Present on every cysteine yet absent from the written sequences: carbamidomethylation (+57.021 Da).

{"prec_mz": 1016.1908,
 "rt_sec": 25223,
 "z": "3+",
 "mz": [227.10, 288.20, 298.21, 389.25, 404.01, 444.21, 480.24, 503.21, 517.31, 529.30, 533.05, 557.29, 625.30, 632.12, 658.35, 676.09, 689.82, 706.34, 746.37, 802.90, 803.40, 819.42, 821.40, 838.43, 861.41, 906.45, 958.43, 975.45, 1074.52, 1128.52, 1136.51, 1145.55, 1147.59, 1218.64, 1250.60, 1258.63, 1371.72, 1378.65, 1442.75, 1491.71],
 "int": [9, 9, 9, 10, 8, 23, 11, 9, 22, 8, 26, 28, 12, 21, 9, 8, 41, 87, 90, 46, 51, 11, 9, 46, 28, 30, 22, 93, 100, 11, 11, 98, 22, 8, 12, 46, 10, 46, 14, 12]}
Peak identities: y2 +LR = 288.20, y3 +T = 389.25, y4 +Q = 517.31, y6 +ND = 746.37, y7 +D = 861.41, y8 +N = 975.45, y9 +V = 1074.52, y10 +A = 1145.55, y11 +L = 1258.63, y12 +L = 1371.72, y13 +A = 1442.75, b4 = 444.21, b5 +L = 557.29, b6 +T = 658.35, b7 +Y = 821.40, b10 +DEA = 1136.51, b12 +IE = 1378.65, b13 +L = 1491.71, y8-NH3 = 958.43, y10-NH3 = 1128.52, b7-H2O = 803.40, a5 = 529.30, LLA internal = 298.21
Putative IDs:
#1 LSENLTYDEAIELLALLAVNDNDQTLR, 99%
Mods: none
Calculated mass: 3045.5506 Da
Error: -0.0 ppm
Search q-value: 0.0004
From protein: NB-ARC domain-containing protein (TRIADDRAFT_62451, B3SDU4)
Observed mass: 3045.551 Da
Stretches of unproven order: L1-N4, D8-A10, I11-E12, N22-D23, L26-R27

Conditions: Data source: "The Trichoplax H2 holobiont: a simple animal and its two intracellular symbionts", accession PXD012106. Species sampled: Trichoplax sp. H2. Sample details: material: whole animals. Digestion enzyme: trypsin. Acquisition: HCD on Q Exactive.